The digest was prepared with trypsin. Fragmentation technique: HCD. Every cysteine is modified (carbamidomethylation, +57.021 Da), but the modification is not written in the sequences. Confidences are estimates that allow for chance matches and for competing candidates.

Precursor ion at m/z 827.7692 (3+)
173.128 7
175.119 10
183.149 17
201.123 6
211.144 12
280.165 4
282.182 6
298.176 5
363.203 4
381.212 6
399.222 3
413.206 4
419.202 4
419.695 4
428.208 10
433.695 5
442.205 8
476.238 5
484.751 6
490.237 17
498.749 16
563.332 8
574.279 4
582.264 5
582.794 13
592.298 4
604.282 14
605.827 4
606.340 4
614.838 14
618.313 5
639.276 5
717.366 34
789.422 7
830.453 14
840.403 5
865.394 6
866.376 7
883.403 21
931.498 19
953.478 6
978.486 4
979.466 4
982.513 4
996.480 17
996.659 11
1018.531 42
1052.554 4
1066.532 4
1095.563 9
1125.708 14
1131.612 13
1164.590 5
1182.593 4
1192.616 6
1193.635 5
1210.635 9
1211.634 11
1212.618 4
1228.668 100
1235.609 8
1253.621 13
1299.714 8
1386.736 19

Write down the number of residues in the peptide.
A total of 22 residues.

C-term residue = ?
Arginine (R)

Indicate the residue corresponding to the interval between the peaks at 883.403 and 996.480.
A difference of 113.077 is observed; it matches leucine or isoleucine (L/I), residue mass 113.084.

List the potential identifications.
[+43.0058]-EGHSKGPFLVSAPLSTIINWER
Match confidence: probable
Competing matches: n/a

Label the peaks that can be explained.
y10 at 1228.668, y8 at 1018.531, y5 at 717.366, b8 at 883.403, y12 at 1386.736, y7 at 931.498, y3 at 490.237, internal-PL-CO at 183.149, b9 at 996.480, b9^2 at 498.749, y10^2 at 614.838, y6 at 830.453, y4 at 604.282, y9 at 1131.612, b12 at 1253.621, b11-H2O^2 at 582.794, internal-PL at 211.144, y10-NH3 at 1211.634, y1 at 175.119, b10 at 1095.563, y11 at 1299.714, b8^2 at 442.205, b12-H2O at 1235.609, b8-NH3 at 866.376, internal-LS-CO at 173.128, internal-LS at 201.123, b8-H2O at 865.394, internal-APL at 282.182, b11-H2O at 1164.590, b8-NH3^2 at 433.695, b12-H2O^2 at 618.313, internal-PLS at 298.176, b6 at 639.276, b5 at 582.264, b9-NH3 at 979.466, internal-PLS-H2O at 280.165, y10-H2O^2 at 605.827, b11 at 1182.593, b9-H2O at 978.486, internal-PLST at 399.222